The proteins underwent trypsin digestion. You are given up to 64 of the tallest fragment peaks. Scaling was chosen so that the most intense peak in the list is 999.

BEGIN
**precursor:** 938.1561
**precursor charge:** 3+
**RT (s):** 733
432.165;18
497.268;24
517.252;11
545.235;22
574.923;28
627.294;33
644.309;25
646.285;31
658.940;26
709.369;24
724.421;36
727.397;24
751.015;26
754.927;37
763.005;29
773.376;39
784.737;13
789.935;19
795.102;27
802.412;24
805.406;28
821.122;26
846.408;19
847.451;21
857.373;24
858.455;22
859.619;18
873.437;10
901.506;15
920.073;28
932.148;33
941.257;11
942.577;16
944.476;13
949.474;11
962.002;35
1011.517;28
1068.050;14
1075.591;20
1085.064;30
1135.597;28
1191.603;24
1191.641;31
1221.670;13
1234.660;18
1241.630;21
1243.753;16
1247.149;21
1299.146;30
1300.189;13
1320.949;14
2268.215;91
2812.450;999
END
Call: NTESIVFVQTDKPIYKPSQSVEFR (prob. 90%)
Theoretical neutral mass: 2811.4443 Da
Explained intensity: 60%
Cleavages seen: 8 of 23
Neutral mass: 2811.446 Da
Order not shown by the fragments: N1-E3, F7-V8, Q9-T10, K12-K16, P17-R24
Matched peaks:
  2812.45 precursor
  2268.22 y19
  773.38 b7-H2O
  962.00 y16(2+)
  932.15 precursor-H2O(3+)
  627.29 b6-NH3
  1085.06 y18(2+)
  847.45 y14(2+)
  789.94 y13(2+)
  432.17 b4
  1234.66 y21(2+)
  949.47 y8
  873.44 b8-NH3